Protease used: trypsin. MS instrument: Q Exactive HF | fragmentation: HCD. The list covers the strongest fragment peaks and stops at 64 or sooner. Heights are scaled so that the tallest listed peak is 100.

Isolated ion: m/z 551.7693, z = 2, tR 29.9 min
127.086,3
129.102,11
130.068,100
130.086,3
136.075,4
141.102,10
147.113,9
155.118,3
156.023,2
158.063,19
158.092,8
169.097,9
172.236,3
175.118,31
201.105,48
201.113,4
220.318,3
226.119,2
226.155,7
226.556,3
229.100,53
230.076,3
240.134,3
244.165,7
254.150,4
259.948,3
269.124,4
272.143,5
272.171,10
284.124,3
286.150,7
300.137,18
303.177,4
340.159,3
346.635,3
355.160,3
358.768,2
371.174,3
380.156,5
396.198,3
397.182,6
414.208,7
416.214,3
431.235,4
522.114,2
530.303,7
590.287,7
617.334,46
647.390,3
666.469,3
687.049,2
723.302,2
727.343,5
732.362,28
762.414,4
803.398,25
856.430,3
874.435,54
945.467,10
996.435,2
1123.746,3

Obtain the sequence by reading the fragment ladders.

The 2+ precursor ion, m/z 551.7693, has neutral mass 1101.524 Da.

For the y series, read from the C-terminus and start from water plus a proton (19.018):
y1 175.118: +156.100 = R
y2 303.177: +128.059 = Q
y3 431.235: +128.058 = Q
y4 530.303: +99.068 = V
y5 617.334: +87.031 = S
y6 732.362: +115.028 = D
y7 803.398: +71.036 = A
y8 874.435: +71.037 = A
y9 945.467: +71.032 = A
Step from the final y ion to the whole peptide (MH+): 157.06 = M with the terminal +26.02

b ladder from the N-terminus, baseline proton = 1.007:
b1 158.063: +157.056 = M with the terminal +26.02
b2 229.100: +71.037 = A
b3 300.137: +71.037 = A
b4 371.174: +71.037 = A

Result: (+26.02)-MAAADSVQQR, 1101.524 Da (calculated).

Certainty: 90%
Identified fragments:
175.118 y1 +R
303.177 y2 +Q
431.235 y3 +Q
530.303 y4 +V
617.334 y5 +S
732.362 y6 +D
803.398 y7 +A
874.435 y8 +A
945.467 y9 +A
158.063 b1 +(+26.02)-M
229.100 b2 +A
300.137 b3 +A
371.174 b4 +A
158.092 y1-NH3
286.150 y2-NH3
414.208 y3-NH3
856.430 y8-H2O
130.068 a1
201.105 a2
272.143 a3